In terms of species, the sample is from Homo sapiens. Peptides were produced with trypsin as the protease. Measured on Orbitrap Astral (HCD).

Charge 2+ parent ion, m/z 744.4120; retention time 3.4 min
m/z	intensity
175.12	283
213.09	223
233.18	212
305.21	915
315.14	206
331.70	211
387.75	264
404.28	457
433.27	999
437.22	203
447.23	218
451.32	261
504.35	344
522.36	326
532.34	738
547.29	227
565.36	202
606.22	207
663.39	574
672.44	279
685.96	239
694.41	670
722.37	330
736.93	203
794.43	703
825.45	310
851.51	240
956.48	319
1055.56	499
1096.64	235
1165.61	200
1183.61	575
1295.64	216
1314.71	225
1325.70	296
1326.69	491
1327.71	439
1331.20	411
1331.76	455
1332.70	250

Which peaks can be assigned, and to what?
451.32,y1 +K(+304.21)
565.36,y2 +N
694.41,y3 +E
825.45,y4 +M
956.48,y5 +M
1055.56,y6 +V
433.27,b1 +(+304.21)-Q
532.34,b2 +V
663.39,b3 +M
794.43,b4 +M
504.35,a2
305.21,tag ion

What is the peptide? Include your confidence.
  (+304.21)-QVMMENK(+304.21): 99%